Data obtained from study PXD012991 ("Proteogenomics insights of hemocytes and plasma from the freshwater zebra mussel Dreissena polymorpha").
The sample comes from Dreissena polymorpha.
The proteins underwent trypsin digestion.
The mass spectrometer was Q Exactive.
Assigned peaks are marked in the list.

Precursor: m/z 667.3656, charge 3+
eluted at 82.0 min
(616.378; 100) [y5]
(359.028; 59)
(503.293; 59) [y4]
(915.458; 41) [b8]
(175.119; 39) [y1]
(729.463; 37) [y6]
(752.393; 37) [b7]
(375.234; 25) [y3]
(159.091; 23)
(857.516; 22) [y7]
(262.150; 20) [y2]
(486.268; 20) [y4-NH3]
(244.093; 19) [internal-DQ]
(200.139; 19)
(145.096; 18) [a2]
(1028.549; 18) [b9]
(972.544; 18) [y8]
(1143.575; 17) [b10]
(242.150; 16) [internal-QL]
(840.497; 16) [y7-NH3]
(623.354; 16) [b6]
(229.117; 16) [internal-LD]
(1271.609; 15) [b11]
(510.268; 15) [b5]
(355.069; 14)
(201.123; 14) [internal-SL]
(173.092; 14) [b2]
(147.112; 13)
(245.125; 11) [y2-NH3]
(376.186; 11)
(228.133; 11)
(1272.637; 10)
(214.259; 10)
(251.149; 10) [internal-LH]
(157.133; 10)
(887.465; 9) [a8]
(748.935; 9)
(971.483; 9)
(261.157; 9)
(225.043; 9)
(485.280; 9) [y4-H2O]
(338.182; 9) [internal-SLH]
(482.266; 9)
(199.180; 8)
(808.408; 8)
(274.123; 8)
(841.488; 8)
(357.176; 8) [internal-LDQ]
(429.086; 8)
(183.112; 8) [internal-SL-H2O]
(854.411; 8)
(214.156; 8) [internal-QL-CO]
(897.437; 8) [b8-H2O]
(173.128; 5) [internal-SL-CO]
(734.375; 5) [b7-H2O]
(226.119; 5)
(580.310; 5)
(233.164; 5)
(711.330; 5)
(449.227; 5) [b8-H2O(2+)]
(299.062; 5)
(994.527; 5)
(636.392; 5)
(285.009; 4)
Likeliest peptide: TASLHLEYLDQLLQLSR [0.99]
Modifications: none
Elemental formula: C89H146N24O28
Precursor error: +0.6 ppm
Cleavages seen: 13 of 16
Protein: Aminopeptidase (DPMN_193970, A0A9D3Y1E4)
Order not fixed by the main ion series: T1-A2, S3-H5